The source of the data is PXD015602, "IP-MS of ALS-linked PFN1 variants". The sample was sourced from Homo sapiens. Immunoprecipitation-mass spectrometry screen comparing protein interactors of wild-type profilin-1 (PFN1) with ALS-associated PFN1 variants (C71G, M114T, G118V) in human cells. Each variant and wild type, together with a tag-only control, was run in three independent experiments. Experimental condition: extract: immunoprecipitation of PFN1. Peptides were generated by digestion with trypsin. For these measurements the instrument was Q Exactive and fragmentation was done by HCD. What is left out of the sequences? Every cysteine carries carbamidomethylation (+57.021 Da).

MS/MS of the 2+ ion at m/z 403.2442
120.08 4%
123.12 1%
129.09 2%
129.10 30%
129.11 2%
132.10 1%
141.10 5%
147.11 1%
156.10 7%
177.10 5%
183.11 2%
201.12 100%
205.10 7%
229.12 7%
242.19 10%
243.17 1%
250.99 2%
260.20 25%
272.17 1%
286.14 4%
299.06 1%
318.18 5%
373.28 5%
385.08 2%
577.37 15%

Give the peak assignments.
132.10 (y1); 260.20 (y2); 373.28 (y3); 577.37 (y5); 229.12 (b2); 286.14 (b3); 242.19 (y2-H2O); 243.17 (y2-NH3); 201.12 (a2); 177.10 (int. GF-CO); 205.10 (int. GF); 318.18 (int. IGF); 120.08 (F immonium)

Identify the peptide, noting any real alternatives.
DIGFIKL (prob. 98%)